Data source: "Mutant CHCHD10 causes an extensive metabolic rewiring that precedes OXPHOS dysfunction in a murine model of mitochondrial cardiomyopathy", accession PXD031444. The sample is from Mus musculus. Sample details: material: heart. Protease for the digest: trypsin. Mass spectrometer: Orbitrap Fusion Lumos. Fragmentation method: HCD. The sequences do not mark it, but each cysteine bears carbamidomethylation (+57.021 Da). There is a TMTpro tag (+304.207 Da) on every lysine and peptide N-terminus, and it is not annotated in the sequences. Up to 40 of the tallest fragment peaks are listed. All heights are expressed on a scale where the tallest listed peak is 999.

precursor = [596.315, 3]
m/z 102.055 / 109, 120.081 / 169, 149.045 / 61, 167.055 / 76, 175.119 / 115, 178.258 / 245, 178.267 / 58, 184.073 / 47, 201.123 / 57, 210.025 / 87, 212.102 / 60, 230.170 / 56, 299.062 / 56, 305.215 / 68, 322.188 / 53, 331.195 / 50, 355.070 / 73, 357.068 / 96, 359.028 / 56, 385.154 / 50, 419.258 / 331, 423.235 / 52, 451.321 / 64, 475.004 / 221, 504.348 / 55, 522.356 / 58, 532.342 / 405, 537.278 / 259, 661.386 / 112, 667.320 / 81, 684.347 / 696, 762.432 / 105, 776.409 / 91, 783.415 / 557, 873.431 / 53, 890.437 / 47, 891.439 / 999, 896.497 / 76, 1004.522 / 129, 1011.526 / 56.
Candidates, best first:
  NLEDDIVFNTFR (secure, 99%)
Molecular formula: C74[13C]7H124N18[15N]2O25
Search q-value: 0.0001
From protein: Pro-MCH (Pmch, P56942)
Protein positions: 32-43
Organism: Mus musculus
Residues whose order the peaks leave open: none
Fragment ions:
891.439	b5
684.347	y5
783.415	y6
532.342	b2
419.258	b1
537.278	y4
120.081	F immonium
1004.522	b6
175.119	y1
661.386	b3
102.055	E immonium
776.409	b4
667.320	y5-NH3
896.497	y7
305.215	intact tag
1011.526	y8
504.348	a2
322.188	y2
873.431	b5-H2O
423.235	y3